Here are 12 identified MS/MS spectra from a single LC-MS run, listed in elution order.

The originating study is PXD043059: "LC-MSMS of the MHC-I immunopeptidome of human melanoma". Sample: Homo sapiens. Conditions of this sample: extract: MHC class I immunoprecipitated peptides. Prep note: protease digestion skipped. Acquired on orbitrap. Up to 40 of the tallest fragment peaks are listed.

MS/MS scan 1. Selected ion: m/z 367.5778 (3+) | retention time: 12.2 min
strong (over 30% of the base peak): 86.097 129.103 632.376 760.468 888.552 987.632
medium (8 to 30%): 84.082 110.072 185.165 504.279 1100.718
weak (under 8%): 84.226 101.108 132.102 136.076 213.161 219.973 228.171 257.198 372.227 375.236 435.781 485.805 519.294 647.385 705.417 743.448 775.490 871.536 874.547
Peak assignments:
132.10 y1
375.24 y3
504.28 y4
632.38 y5
760.47 y6
987.63 y8
213.16 b2
743.45 y6-17
372.23 y6-17^2
871.54 y7-17
435.78 y7-18^2
485.81 y8-17^2
185.17 a2
1100.72 parent
228.17 int(VK)
257.20 int(KK)
84.08 immonium K-17
86.10 immonium L/I
101.11 immonium K
Call: LVKKKERSL
How sure: 99%
Alternatives: n/a

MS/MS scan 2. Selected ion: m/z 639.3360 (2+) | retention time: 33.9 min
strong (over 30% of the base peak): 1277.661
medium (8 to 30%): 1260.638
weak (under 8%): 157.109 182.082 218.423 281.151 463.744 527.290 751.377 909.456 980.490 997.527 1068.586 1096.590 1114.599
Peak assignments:
182.08 y1
281.15 y2
751.38 y7
463.74 b8^2
997.53 b9
1096.59 b10
909.46 b8-17
980.49 b9-17
1277.66 parent
Call: RLQEGRGEAVY
How sure: 90%
Alternatives: n/a

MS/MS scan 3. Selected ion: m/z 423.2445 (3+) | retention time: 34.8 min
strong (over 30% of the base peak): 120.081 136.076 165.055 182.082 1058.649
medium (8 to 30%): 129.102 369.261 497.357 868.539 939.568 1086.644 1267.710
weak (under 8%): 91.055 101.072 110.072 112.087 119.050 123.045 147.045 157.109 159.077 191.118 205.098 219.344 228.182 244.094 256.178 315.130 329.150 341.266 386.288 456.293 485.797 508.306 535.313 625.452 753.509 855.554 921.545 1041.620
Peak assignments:
182.08 y1
329.15 y2
256.18 b2
369.26 b3
497.36 b4
625.45 b5
753.51 b6
868.54 b7
939.57 b8
1086.64 b9
535.31 b9-17^2
228.18 a2
341.27 a3
1058.65 a9
1267.71 parent
244.09 int(QD)
315.13 int(QDA)
101.07 immonium Q
112.09 immonium R-17
120.08 immonium F
136.08 immonium Y
Call: RVLKKQDAFY
How sure: 99%
Alternatives: n/a

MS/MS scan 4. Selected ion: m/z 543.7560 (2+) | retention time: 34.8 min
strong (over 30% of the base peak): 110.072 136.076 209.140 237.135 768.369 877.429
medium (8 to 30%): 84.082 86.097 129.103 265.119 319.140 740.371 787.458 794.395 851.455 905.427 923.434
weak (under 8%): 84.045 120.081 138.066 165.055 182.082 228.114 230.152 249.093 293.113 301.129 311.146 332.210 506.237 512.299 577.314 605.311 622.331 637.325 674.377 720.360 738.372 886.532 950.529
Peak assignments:
182.08 y1
319.14 y2
794.40 y6
923.43 y7
293.11 b2
506.24 b4
605.31 b5
768.37 b6
905.43 b7
301.13 y2-18
265.12 a2
577.31 a5
740.37 a6
877.43 a7
84.05 immonium E-18
110.07 immonium H
136.08 immonium Y
Call: YEGRVYHY
How sure: 99%
Alternatives: n/a
Apparently also in the isolation window: HVITKTM[Oxidation]EL/2 at m/z 544.29, with b2 237.14, y5 637.33, y6 738.37, y7 851.46, y8 950.53

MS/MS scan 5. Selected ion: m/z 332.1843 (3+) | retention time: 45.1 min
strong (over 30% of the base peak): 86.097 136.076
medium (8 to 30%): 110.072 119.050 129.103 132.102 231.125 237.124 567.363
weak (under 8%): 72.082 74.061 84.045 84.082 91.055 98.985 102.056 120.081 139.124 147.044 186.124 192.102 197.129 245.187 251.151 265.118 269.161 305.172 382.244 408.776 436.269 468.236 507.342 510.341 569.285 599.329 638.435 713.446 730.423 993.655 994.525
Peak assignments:
132.10 y1
245.19 y2
382.24 y3
510.34 y4
567.36 y5
730.42 y6
265.12 b2
237.12 a2
186.12 int(GK)
251.15 int(HI)
436.27 int(GKHI)
74.06 immonium T
84.08 immonium K-17
86.10 immonium L/I
110.07 immonium H
136.08 immonium Y
Call: YTYGKHIL
How sure: 99%
Alternatives: n/a

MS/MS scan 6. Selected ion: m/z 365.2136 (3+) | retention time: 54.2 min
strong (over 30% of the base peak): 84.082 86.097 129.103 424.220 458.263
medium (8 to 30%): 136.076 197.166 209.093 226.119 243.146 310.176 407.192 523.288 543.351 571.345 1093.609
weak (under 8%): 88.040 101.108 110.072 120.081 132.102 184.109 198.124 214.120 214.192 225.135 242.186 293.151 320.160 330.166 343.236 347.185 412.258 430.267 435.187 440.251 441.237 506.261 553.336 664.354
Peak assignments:
310.18 y2
424.22 y3
523.29 y4
242.19 b2
343.24 b3
458.26 b4
571.35 b5
293.15 y2-17
407.19 y3-17
506.26 y4-17
440.25 b4-18
441.24 b4-17
553.34 b5-18
101.11 a1
214.19 a2
430.27 a4
543.35 a5
214.12 int(VN)
243.15 int(NK)
330.17 int(ITD)
84.08 immonium K-17
86.10 immonium L/I
88.04 immonium D
136.08 immonium Y
Call: KITDIVNKY
How sure: 99%
Alternatives: n/a

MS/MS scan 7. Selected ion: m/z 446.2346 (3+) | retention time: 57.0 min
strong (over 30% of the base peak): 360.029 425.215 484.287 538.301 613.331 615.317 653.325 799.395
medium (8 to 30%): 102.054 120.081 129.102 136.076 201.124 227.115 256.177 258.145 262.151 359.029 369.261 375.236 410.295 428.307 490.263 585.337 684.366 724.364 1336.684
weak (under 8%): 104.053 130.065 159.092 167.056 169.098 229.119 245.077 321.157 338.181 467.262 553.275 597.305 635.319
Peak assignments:
338.18 y2
425.22 y3
538.30 y4
653.33 y5
724.36 y6
256.18 b2
369.26 b3
484.29 b4
613.33 b5
684.37 b6
799.40 b7
321.16 y2-17
635.32 y5-18
120.08 b2-17^2
467.26 b4-17
585.34 a5
1336.68 parent
201.12 int(LS)
229.12 int(LD)
245.08 int(DE)
102.05 immonium E
136.08 immonium Y
Call: RVLDEADLSRY
How sure: 99%
Alternatives: n/a

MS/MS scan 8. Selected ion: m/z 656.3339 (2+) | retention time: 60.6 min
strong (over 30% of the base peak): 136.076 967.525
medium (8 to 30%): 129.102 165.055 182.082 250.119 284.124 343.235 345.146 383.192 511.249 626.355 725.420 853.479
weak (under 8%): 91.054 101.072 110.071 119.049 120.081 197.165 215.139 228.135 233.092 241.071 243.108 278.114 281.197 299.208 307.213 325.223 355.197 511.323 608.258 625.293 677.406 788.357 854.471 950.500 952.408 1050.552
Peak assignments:
182.08 y1
345.15 y2
343.24 b3
511.32 b5
626.36 b6
725.42 b7
853.48 b8
967.53 b9
952.41 y8-17
325.22 b3-18
950.50 b9-17
215.14 int(TL)
228.14 int(VQ)
243.11 int(QN)
250.12 int(NY-28)
278.11 int(NY)
284.12 int(PAD)
383.19 int(PADV)
511.25 int(PADVQ)
625.29 int(PADVQN)
101.07 immonium Q
136.08 immonium Y
Call: KTLPADVQNYY
How sure: 99%
Alternatives: n/a

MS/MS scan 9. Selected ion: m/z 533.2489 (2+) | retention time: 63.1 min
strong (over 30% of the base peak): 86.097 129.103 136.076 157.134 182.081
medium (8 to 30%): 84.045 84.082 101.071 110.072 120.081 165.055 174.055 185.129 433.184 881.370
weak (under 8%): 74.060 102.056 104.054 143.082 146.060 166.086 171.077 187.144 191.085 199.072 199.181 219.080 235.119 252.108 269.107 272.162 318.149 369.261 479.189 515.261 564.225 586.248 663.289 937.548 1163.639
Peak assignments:
182.08 y1
433.18 y3
564.23 y4
663.29 y5
881.37 y7
185.13 b2
272.16 b3
157.13 a2
191.09 int(SM-28)
219.08 int(SM)
252.11 int(HN)
269.11 int(MH)
318.15 int(SMV)
86.10 immonium L/I
104.05 immonium M
110.07 immonium H
136.08 immonium Y
Call: ALSMVMHNY
How sure: 99%
Alternatives: n/a

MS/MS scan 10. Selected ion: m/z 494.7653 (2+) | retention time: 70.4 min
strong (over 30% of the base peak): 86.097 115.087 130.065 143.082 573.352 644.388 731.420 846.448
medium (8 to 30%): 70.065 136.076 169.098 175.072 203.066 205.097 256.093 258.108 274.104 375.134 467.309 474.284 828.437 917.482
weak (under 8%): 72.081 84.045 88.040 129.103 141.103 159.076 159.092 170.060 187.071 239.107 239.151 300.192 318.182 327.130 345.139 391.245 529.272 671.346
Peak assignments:
205.10 y1
318.18 y2
474.28 y3
573.35 y4
644.39 y5
731.42 y6
846.45 y7
917.48 y8
143.08 b2
258.11 b3
345.14 b4
671.35 b7
828.44 y7-18
327.13 b4-18
115.09 a2
159.08 int(SA)
175.07 int(DS-28)
187.07 int(AD)
203.07 int(DS)
256.09 int(ADS-18)
274.10 int(ADS)
72.08 immonium V
86.10 immonium L/I
88.04 immonium D
159.09 immonium W
Call: AADSAVRLW
How sure: 99%
Alternatives: n/a

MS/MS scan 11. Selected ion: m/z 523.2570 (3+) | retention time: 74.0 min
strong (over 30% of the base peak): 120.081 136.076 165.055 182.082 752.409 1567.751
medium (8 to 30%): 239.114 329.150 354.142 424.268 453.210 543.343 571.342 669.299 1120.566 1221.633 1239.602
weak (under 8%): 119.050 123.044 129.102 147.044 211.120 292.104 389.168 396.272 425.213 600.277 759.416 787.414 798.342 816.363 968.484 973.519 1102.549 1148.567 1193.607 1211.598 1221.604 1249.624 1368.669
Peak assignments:
182.08 y1
329.15 y2
752.41 y6
968.48 y8
239.11 b2
354.14 b3
453.21 b4
600.28 b5
1239.60 b11
669.30 b6-18
798.34 b7-18
1221.60 b11-18
1368.67 b12-18
211.12 a2
425.21 a4
1567.75 parent
424.27 int(PRAV)
120.08 immonium F
136.08 immonium Y
Call: HTDVFSEPRAVFY
How sure: 99%
Alternatives: n/a

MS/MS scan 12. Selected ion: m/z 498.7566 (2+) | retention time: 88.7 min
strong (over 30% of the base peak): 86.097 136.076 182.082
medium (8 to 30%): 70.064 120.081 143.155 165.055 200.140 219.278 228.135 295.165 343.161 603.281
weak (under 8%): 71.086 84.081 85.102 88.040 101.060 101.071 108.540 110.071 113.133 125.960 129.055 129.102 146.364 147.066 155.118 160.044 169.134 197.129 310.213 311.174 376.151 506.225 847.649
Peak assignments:
182.08 y1
295.17 y2
228.14 b2
343.16 b3
506.23 b4
603.28 b5
200.14 a2
169.13 int(PV-28)
197.13 int(PV)
310.21 int(PVL)
376.15 int(DYP)
70.06 immonium P
86.10 immonium L/I
88.04 immonium D
136.08 immonium Y
Call: NIDYPVLY
How sure: 99%
Alternatives: n/a